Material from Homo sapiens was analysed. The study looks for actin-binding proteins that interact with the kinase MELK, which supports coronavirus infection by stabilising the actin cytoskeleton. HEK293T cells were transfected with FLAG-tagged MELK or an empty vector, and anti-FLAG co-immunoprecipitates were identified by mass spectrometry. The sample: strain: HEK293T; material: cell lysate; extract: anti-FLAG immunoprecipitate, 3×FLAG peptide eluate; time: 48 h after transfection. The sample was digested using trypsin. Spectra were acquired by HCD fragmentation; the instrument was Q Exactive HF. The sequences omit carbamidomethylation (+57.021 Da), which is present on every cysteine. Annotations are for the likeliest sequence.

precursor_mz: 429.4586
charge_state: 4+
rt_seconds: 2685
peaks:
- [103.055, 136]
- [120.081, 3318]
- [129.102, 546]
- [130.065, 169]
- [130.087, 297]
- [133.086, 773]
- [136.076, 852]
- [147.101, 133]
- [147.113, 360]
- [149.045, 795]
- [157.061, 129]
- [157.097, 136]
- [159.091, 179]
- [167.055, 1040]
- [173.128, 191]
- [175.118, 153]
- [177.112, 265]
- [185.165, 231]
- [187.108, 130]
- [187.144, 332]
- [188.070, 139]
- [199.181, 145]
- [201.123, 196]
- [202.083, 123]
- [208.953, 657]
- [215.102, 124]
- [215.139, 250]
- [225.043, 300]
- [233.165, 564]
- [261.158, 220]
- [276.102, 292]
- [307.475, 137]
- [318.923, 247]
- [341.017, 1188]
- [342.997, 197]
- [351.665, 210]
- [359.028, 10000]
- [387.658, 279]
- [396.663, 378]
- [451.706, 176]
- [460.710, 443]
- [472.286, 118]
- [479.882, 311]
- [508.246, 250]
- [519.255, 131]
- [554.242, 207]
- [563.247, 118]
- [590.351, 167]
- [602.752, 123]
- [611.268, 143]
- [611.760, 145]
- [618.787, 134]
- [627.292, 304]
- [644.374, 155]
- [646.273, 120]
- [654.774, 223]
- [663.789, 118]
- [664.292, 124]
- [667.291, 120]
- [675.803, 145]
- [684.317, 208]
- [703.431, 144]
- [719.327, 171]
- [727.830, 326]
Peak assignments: y1 (147.113) | y8++ (460.710) | y11++ (627.292) | y12++ (684.317) | y13++ (727.830) | b2 (261.158) | b5 (519.255) | y1-H2O (129.102) | y1-NH3 (130.087) | y8-H2O++ (451.706) | y9-H2O++ (508.246) | y11-NH3++ (618.787) | y12-NH3++ (675.803) | y13-NH3++ (719.327) | a2 (233.165) | F immonium (120.081) | Y immonium (136.076)
Leading candidate: FLSNGYIPIPGQQDK with a calcium ion in place of two protons (+37.947 Da) (unlocalised), 40%; another sequence or form, 60%